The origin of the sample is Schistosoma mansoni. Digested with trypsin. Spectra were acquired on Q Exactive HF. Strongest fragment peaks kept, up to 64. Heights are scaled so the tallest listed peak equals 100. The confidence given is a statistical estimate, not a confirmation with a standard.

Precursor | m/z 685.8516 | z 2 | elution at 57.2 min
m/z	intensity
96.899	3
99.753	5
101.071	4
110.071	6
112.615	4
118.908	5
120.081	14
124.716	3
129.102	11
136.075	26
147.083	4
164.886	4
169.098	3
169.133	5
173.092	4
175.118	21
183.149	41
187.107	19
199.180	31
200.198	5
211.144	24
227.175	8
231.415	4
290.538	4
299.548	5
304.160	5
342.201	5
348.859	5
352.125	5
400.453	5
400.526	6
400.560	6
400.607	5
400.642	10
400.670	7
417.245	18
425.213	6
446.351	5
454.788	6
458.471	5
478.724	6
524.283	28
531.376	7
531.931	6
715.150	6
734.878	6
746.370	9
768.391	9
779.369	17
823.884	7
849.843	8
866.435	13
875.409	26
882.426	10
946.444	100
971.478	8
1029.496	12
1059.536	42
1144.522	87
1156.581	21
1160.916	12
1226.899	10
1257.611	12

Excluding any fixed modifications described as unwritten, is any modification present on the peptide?
No modification to report.

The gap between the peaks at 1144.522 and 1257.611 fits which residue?
A gap of 113.089 fits leucine or isoleucine (L/I), residue mass 113.084.

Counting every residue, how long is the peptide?
11 residues in total.

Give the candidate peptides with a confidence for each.
ILDYNLDVSYR, probability 99%

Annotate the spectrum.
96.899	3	unassigned
99.753	5	unassigned
101.071	4	unassigned
110.071	6	unassigned
112.615	4	unassigned
118.908	5	unassigned
120.081	14	unassigned
124.716	3	unassigned
129.102	11	unassigned
136.075	26	imm(Y)
147.083	4	unassigned
164.886	4	unassigned
169.098	3	unassigned
169.133	5	unassigned
173.092	4	unassigned
175.118	21	y1
183.149	41	unassigned
187.107	19	unassigned
199.180	31	a2
200.198	5	unassigned
211.144	24	unassigned
227.175	8	b2
231.415	4	unassigned
290.538	4	unassigned
299.548	5	unassigned
304.160	5	unassigned
342.201	5	b3
348.859	5	unassigned
352.125	5	unassigned
400.453	5	unassigned
400.526	6	unassigned
400.560	6	unassigned
400.607	5	unassigned
400.642	10	unassigned
400.670	7	unassigned
417.245	18	unassigned
425.213	6	y3
446.351	5	unassigned
454.788	6	unassigned
458.471	5	unassigned
478.724	6	unassigned
524.283	28	y4
531.376	7	unassigned
531.931	6	unassigned
715.150	6	unassigned
734.878	6	unassigned
746.370	9	unassigned
768.391	9	unassigned
779.369	17	unassigned
823.884	7	unassigned
849.843	8	unassigned
866.435	13	y7
875.409	26	unassigned
882.426	10	unassigned
946.444	100	unassigned
971.478	8	unassigned
1029.496	12	y8
1059.536	42	unassigned
1144.522	87	y9
1156.581	21	unassigned
1160.916	12	unassigned
1226.899	10	unassigned
1257.611	12	y10

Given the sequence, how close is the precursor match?
Compared with the calculated m/z (685.8512), the error amounts to +0.6 ppm.

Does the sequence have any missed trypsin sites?
None were missed.